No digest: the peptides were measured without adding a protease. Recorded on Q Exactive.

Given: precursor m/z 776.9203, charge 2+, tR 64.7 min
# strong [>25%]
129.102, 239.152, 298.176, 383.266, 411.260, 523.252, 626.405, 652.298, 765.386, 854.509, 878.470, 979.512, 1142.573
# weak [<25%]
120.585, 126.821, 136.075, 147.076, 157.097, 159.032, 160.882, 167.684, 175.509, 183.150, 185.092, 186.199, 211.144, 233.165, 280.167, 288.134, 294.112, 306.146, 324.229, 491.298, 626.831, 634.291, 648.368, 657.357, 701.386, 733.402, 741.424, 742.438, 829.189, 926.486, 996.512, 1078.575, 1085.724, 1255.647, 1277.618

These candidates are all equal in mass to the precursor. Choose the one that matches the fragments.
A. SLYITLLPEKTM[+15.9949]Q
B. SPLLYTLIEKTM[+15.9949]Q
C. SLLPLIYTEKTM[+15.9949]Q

Choice B (SPLLYTLIEKTM[+15.9949]Q).

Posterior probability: 99%
Identified fragments:
147.076  y1
294.112  y2
523.252  y4
652.298  y5
765.386  y6
878.470  y7
979.512  y8
1142.573  y9
1255.647  y10
733.402  y12²⁺
185.092  b2
298.176  b3
411.260  b4
634.291  y5-H2O
701.386  y6-CH4SO
1078.575  y9-CH4SO
280.167  b3-H2O
657.357  b6-H2O
157.097  a2
383.266  a4
183.150  int(PL-CO)
211.144  int(PL)
324.229  int(PLL)
136.075  imm(Y)